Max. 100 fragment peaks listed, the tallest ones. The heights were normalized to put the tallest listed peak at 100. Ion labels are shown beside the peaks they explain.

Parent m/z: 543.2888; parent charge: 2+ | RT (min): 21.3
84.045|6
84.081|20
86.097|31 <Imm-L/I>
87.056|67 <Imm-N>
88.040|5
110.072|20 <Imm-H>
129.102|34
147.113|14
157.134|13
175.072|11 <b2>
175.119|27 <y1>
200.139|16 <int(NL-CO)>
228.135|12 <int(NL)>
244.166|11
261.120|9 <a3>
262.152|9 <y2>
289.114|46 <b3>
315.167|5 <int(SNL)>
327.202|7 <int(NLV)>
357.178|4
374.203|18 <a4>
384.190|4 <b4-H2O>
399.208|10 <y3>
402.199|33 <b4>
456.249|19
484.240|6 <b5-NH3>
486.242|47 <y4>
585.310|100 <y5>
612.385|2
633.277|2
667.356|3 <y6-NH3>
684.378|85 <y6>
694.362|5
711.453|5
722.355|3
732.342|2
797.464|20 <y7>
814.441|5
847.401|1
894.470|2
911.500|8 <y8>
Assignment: SSNLVVSHSR 0.99
Molecular formula: C44H76N16O16 | Calculated mass: 1084.5625 Da | Mass error: +0.5 ppm | Share of listed intensity explained: 80% | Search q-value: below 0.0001 | Source protein: GATOR2 complex protein WDR59 (Wdr59, Q8C0M0) | Protein positions: 790-799 | Species: Mus musculus | Precursor neutral mass: 1084.563 Da

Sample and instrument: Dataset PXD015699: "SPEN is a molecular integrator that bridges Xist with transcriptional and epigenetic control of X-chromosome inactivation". The analysed material came from Mus musculus. The sample: material: nuclear extract; extract: GFP-trap immunoprecipitate. Proteins were subjected to digestion with trypsin. Fragment spectra were generated by HCD and measured on Q Exactive HF-X.